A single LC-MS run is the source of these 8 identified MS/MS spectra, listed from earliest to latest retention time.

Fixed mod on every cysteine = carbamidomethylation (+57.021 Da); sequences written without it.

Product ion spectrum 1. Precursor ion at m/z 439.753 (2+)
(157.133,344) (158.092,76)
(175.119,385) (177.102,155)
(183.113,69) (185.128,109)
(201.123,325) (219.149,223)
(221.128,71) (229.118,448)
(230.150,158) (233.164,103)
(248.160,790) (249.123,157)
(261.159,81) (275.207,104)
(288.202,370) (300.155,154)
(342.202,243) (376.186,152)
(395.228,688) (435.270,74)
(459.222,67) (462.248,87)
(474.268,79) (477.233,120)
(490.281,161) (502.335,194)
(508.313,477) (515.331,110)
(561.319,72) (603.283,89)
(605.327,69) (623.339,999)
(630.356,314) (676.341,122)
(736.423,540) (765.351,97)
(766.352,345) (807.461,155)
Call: AAIDIFTK (very high)
PTMs: none
Intensity explained: 66%
Cleavages seen: 6 of 7
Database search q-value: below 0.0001
Observed mass: 877.491 Da
Interpreted peaks: internal-AI-CO 157.133, internal-AI 185.128, internal-ID-CO 201.123, internal-FT-CO 221.128, internal-ID 229.118, y2-H2O 230.150, internal-IF-CO 233.164, y2 248.160, internal-FT 249.123, internal-IF 261.159, internal-AID 300.155, internal-IDI 342.202, internal-DIF 376.186, y3 395.228, internal-DIFT 477.233, y4 508.313, y5-H2O 605.327, y5 623.339, y6 736.423, y7 807.461

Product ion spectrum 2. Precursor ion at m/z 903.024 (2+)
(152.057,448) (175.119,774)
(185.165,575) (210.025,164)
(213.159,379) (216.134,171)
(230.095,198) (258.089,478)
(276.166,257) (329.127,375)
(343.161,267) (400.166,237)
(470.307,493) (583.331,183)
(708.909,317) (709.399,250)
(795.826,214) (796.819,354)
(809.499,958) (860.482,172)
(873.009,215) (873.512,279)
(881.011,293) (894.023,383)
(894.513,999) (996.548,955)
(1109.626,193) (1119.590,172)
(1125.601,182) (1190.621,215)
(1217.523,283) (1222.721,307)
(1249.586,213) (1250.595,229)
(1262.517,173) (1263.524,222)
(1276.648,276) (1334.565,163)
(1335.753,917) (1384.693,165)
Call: IVTRPLSNDILHGITR (very high)
PTMs: none
Intensity explained: 58%
Cleavages seen: 9 of 15
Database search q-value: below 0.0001
Observed mass: 1804.033 Da
Interpreted peaks: y1 175.119, a2 185.165, b2 213.159, y2 276.166, internal-NDI 343.161, b4 470.307, y5 583.331, b13++ 708.909, y7 809.499, precursor-H2O++ 894.023, precursor-NH3++ 894.513, b9 996.548, b10 1109.626, y10 1125.601, b11 1222.721, y12 1335.753

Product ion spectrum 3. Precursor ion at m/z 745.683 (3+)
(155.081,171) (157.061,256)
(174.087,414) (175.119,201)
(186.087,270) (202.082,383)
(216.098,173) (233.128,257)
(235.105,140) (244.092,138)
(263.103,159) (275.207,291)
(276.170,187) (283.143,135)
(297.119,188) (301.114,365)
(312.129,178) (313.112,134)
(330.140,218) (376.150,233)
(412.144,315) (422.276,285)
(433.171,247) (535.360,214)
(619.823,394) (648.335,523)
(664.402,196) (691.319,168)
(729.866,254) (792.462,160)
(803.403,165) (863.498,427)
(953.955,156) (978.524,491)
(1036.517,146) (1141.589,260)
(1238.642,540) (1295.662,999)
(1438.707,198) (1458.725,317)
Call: NSQGQDFYGPYDAQELFKK (very high)
PTMs: none
Intensity explained: 80%
Cleavages seen: 14 of 18
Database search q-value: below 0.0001
Observed mass: 2234.027 Da
Interpreted peaks: internal-GP 155.081, a2 174.087, internal-QG 186.087, b2 202.082, internal-SQ 216.098, internal-QD 244.092, internal-DF 263.103, y2 275.207, internal-FK 276.170, internal-GQD 301.114, b3-H2O 312.129, b3-NH3 313.112, b3 330.140, internal-PYD 376.150, y3 422.276, internal-GPYD 433.171, y4 535.360, y10++ 619.823, y11++ 648.335, y5 664.402, y12++ 729.866, y6 792.462, y13++ 803.403, y7 863.498, y8 978.524, y9 1141.589, y10 1238.642, y11 1295.662, y12 1458.725

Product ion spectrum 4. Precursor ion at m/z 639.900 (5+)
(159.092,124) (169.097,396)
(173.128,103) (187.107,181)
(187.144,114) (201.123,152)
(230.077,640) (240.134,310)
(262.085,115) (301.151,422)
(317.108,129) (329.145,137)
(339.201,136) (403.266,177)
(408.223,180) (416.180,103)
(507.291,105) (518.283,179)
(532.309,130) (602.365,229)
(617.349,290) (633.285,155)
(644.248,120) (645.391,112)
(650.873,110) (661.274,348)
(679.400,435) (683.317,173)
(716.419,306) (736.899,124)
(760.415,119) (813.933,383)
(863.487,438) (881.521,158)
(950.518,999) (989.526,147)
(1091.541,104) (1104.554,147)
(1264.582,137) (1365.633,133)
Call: VTCNWVPAPAAVNSDTFTCDTQDIEGAKK (high)
PTMs: only the fixed ones
Intensity explained: 39%
Cleavages seen: 10 of 28
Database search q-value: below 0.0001
Observed mass: 3194.464 Da
Interpreted peaks: Imm-W 159.092, a2 173.128, b2 201.123, internal-APA 240.134, internal-VNS 301.151, internal-NSD 317.108, internal-PAAV 339.201, y4 403.266, internal-PAPAA 408.223, internal-VNSD 416.180, internal-PAPAAV 507.291, y5 532.309, b5-NH3 644.248, y6 645.391, b5 661.274, y12++ 683.317, y7 760.415, y9 989.526, y10 1104.554, y11 1264.582, y12 1365.633

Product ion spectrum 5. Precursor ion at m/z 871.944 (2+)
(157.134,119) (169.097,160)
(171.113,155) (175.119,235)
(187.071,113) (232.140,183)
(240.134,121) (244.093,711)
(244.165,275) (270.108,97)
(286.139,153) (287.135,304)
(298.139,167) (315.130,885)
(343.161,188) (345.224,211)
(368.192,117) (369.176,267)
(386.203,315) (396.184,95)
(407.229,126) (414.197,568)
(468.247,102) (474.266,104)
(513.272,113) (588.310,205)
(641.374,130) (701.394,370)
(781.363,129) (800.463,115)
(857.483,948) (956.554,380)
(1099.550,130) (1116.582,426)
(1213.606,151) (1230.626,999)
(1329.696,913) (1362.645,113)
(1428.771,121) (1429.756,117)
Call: GADAVVNCVGVLNELGR (very high)
PTMs: only the fixed ones
Intensity explained: 80%
Cleavages seen: 14 of 16
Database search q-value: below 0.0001
Observed mass: 1741.873 Da
Interpreted peaks: internal-AV 171.113, y1 175.119, internal-AD 187.071, y2 232.140, b3 244.093, internal-DAV 286.139, a4 287.135, b4 315.130, y3 345.224, a5 386.203, b5-H2O 396.184, b5 414.197, y4 474.266, b6 513.272, y5 588.310, y6 701.394, y7 800.463, y8 857.483, y9 956.554, y10-NH3 1099.550, y10 1116.582, y11-NH3 1213.606, y11 1230.626, y12 1329.696, y13 1428.771

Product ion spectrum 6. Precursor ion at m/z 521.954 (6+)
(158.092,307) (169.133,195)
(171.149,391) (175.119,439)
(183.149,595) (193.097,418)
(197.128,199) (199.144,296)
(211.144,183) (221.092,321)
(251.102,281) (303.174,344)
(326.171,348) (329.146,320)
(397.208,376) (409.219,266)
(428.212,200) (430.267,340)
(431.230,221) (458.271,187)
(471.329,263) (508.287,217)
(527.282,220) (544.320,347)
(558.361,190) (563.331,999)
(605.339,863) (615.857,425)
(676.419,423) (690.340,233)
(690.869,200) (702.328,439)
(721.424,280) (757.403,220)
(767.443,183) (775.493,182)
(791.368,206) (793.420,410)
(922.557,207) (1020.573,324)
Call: GYVSADKNRPEDAPIGLIPIDAIYSPVKK (high)
PTMs: none
Intensity explained: 26%
Cleavages seen: 7 of 28
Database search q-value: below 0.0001
Observed mass: 3125.680 Da
Interpreted peaks: a2 193.097, b2 221.092, internal-PID 326.171, internal-DAPI 397.208, y4 471.329, y5 558.361, y11++ 615.857, b13++ 702.328, y6 721.424, y9 1020.573
Probable co-eluting peptide: VVVDNVFSTPVFSR, 3+, precursor 522.62. Ions: y1 175.119, b2 199.144, y3 409.219, y4 508.287, b5 527.282, y5 605.339, y7 793.420

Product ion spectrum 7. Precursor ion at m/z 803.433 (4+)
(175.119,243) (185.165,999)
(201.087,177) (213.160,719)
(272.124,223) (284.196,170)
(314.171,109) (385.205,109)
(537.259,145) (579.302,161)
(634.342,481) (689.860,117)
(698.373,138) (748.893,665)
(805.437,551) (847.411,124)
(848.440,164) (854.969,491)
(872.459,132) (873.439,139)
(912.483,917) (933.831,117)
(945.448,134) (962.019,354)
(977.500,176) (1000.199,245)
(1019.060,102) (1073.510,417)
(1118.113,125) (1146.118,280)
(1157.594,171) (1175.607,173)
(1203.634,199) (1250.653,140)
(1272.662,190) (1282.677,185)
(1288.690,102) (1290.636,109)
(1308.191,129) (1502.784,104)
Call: VLAEAIAHDGPTLVDVITQPLEESNAPVRR (very high)
PTMs: none
Intensity explained: 80%
Cleavages seen: 15 of 29
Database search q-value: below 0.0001
Observed mass: 3209.703 Da
Interpreted peaks: y1 175.119, a2 185.165, internal-AE 201.087, b2 213.160, internal-AEA 272.124, b3 284.196, internal-LAE 314.171, internal-LAEA 385.205, b12-H2O++ 579.302, y11++ 634.342, y12-NH3++ 689.860, y12++ 698.373, y13++ 748.893, y14++ 805.437, y23+++ 848.440, y15++ 854.969, y16++ 912.483, y17++ 962.019, b10 977.500, y28+++ 1000.199, y21++ 1146.118, b12-H2O 1157.594, b12 1175.607, y22++ 1203.634, y11-NH3 1250.653, b13 1288.690, b15 1502.784

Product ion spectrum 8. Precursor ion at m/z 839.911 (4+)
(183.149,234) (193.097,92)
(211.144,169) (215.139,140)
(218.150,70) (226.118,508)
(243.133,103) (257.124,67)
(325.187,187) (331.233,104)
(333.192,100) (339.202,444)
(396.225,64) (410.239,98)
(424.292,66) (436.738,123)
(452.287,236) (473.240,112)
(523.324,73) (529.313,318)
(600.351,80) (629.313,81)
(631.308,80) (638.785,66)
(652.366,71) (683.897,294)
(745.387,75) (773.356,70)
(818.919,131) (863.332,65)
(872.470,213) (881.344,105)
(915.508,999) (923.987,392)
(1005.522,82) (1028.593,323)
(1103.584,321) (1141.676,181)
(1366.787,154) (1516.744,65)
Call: GYGSVGNDMPINAAYPLFDSAIPQREFDLAK (high)
PTMs: none
Intensity explained: 36%
Cleavages seen: 8 of 30
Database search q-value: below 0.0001
Observed mass: 3355.615 Da
Interpreted peaks: a2 193.097, y2 218.150, internal-NAA 257.124, internal-PIN 325.187, y3 331.233, internal-IPQ 339.202, internal-PINA 396.225, internal-AIPQ 410.239, internal-PLFD 473.240, internal-PLFDSA 631.308, y13++ 745.387, internal-PQREFD 773.356, y14++ 818.919, b9-H2O 863.332, b9 881.344, y16++ 923.987, y17++ 1005.522, y9 1103.584
Probable co-eluting peptide: EIAPQILPFAAPVWK, 2+, precursor 840.48. Ions: b2 243.133, y2 333.192, y4 529.313, y5 600.351, b6 652.366, y8 915.508, y9 1028.593, y10 1141.676, y12 1366.787

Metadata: The study covers Alteromonas macleodii and Ruegeria pomeroyi DSS-3. Experimental condition: strain: DSS-3; material: cells; medium: glucose + acetate. enzyme=trypsin. The peptides were measured on Orbitrap Fusion.